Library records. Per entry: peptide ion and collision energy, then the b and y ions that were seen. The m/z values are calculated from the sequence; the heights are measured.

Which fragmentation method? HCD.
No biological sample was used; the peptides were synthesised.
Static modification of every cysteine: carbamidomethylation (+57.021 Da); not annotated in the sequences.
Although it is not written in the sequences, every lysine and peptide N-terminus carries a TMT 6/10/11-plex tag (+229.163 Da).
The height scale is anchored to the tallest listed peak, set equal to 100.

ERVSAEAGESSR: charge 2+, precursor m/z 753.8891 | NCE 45
[
175.119; 100 = y1
262.151; 12 = y2
349.183; 40 = y3
359.213; 18 = b1
451.251; 20 = b6++
535.247; 11 = y5
574.786; 7 = y11++
579.801; 19 = b9++
606.284; 37 = y6
893.396; 19 = y9
901.494; 22 = b6
992.464; 20 = y10
1029.553; 10 = b8
1158.595; 10 = b9
1332.659; 19 = b11
]

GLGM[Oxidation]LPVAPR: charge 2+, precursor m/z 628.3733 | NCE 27
[
175.119; 67 = y1
272.172; 90 = y2
287.192; 62 = b1
343.209; 38 = y3
400.276; 100 = b2
539.330; 79 = y5
604.333; 26 = b4
717.417; 46 = b5
856.471; 23 = y8
913.538; 28 = b7
969.555; 5 = y9
984.575; 62 = b8
]

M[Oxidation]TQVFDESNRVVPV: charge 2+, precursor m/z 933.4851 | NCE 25
[
215.139; 20 = y2
314.207; 2 = y3
377.206; 8 = b1
478.253; 3 = b2
606.312; 5 = b3
705.380; 5 = b4
727.351; 5 = b10++
745.386; 4 = y13++
770.452; 11 = y7
776.885; 10 = b11++
826.419; 100 = b12++
852.449; 14 = b5
899.495; 48 = y8
967.476; 28 = b6
1014.521; 5 = y9
1096.518; 4 = b7
1161.590; 6 = y10
1260.658; 6 = y11
1388.717; 4 = y12
1489.765; 5 = y13
]

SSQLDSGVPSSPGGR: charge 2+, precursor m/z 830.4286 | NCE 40
[
175.119; 46 = y1
232.140; 6 = y2
289.162; 5 = y3
317.202; 50 = b1
386.215; 76 = y4
404.234; 40 = b2
473.247; 21 = y5
532.293; 72 = b3
560.279; 7 = y6
645.377; 22 = b4
657.331; 72 = y7
756.400; 6 = y8
760.404; 72 = b5
813.421; 16 = y9
847.436; 22 = b6
900.453; 100 = y10
904.457; 74 = b7
1003.526; 29 = b8
1015.480; 16 = y11
1128.564; 9 = y12
1187.611; 2 = b10
1256.623; 5 = y13
1343.655; 7 = y14
]

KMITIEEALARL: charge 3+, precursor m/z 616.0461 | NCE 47
[
132.102; 9 = y1
288.203; 17 = y2
294.218; 88 = b1++
359.240; 31 = y3
359.738; 82 = b2++
416.280; 60 = b3++
466.804; 83 = b4++
523.346; 54 = b5++
543.361; 28 = y5
587.428; 25 = b1
587.867; 100 = b6++
652.388; 97 = b7++
672.404; 28 = y6
687.907; 16 = b8++
801.446; 35 = y7
914.531; 9 = y8
932.600; 12 = b4
1015.578; 24 = y9
1259.703; 11 = y11
]

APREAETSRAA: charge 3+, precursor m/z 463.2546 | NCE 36
[
161.092; 24 = y2
277.684; 39 = b3++
301.207; 91 = b1
317.193; 7 = y3
342.206; 14 = b4++
377.724; 6 = b5++
398.260; 4 = b2
404.225; 34 = y4
442.245; 44 = b6++
492.769; 37 = b7++
505.273; 100 = y5
536.285; 66 = b8++
544.278; 47 = y10++
634.315; 86 = y6
705.353; 79 = y7
834.395; 54 = y8
1071.563; 10 = b8
]